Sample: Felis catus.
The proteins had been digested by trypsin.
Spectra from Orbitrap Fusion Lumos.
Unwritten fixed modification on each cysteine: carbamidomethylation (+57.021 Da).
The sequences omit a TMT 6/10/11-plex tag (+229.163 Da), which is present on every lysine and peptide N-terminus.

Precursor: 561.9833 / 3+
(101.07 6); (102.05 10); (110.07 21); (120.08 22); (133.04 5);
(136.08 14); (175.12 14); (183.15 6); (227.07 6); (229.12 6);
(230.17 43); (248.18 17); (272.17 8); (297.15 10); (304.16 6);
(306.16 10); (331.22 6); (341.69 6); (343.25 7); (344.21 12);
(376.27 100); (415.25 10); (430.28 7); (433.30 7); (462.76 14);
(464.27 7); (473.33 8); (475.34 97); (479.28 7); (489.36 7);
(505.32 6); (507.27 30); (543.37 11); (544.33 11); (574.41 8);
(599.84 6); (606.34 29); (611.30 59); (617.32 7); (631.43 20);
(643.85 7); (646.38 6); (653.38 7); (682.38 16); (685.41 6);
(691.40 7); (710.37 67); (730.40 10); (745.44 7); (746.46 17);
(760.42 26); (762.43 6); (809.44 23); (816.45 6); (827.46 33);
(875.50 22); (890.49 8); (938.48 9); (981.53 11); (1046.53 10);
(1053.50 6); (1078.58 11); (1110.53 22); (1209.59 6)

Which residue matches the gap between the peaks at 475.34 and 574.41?
Peak-to-peak difference 99.07; matches valine (V), residue mass 99.07.

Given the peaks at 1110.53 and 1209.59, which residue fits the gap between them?
The gap equals 99.06 and corresponds to valine (V), which has a residue mass of 99.07.

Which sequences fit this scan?
FSM(ox)VVEDGVVK
Est. probability: 99%

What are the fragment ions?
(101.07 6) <unassigned>; (102.05 10) <immonium E>; (110.07 21) <unassigned>; (120.08 22) <immonium F>; (133.04 5) <unassigned>;
(136.08 14) <unassigned>; (175.12 14) <unassigned>; (183.15 6) <unassigned>; (227.07 6) <unassigned>; (229.12 6) <internal-VE>;
(230.17 43) <tag ion>; (248.18 17) <unassigned>; (272.17 8) <unassigned>; (297.15 10) <unassigned>; (304.16 6) <unassigned>;
(306.16 10) <unassigned>; (331.22 6) <unassigned>; (341.69 6) <unassigned>; (343.25 7) <unassigned>; (344.21 12) <unassigned>;
(376.27 100) <y1>; (415.25 10) <unassigned>; (430.28 7) <unassigned>; (433.30 7) <unassigned>; (462.76 14) <unassigned>;
(464.27 7) <b2>; (473.33 8) <unassigned>; (475.34 97) <y2>; (479.28 7) <y7-NH3^2>; (489.36 7) <unassigned>;
(505.32 6) <unassigned>; (507.27 30) <unassigned>; (543.37 11) <unassigned>; (544.33 11) <unassigned>; (574.41 8) <y3>;
(599.84 6) <unassigned>; (606.34 29) <unassigned>; (611.30 59) <b3>; (617.32 7) <unassigned>; (631.43 20) <y4>;
(643.85 7) <unassigned>; (646.38 6) <b4-CH4SO>; (653.38 7) <unassigned>; (682.38 16) <a4>; (685.41 6) <unassigned>;
(691.40 7) <unassigned>; (710.37 67) <b4>; (730.40 10) <unassigned>; (745.44 7) <b5-CH4SO>; (746.46 17) <y5>;
(760.42 26) <unassigned>; (762.43 6) <unassigned>; (809.44 23) <b5>; (816.45 6) <unassigned>; (827.46 33) <unassigned>;
(875.50 22) <y6>; (890.49 8) <unassigned>; (938.48 9) <b6>; (981.53 11) <unassigned>; (1046.53 10) <b8-CH4SO>;
(1053.50 6) <b7>; (1078.58 11) <unassigned>; (1110.53 22) <b8>; (1209.59 6) <b9>